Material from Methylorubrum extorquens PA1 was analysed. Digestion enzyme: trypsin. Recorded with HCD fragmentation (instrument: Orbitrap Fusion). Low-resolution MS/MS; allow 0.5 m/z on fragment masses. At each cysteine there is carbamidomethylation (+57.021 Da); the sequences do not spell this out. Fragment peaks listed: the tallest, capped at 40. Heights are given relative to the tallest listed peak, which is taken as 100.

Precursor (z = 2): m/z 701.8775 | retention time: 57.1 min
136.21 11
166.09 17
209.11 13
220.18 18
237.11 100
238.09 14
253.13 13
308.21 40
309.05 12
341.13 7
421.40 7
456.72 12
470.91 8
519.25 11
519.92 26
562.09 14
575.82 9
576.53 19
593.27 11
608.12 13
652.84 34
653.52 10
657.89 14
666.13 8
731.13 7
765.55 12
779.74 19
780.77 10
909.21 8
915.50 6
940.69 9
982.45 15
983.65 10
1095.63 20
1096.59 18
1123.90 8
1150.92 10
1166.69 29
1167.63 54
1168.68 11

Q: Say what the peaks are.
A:
mz,ion
253.13,y2 +YA
982.45,y8
1095.63,y9 +L
1166.69,y10 +A
237.11,b2 +VH
308.21,b3 +A
421.40,b4 +L
470.91,b8^2
575.82,b10^2 +PI
593.27,y5-17
209.11,a2
136.21,immonium Y
983.65,y8 iso1

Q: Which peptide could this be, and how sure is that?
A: VHALTDRFPIYA
ID confidence: 99%

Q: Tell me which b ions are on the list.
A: b2, b3, b4, b8 and b10.

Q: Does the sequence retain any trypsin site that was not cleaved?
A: 1 altogether: after R7.

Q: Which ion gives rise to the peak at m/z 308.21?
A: m/z 308.21 is labelled b3, which refers to the first 3 residues (VHA), charge 1+.

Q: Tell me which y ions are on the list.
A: y2, y8, y9 and y10.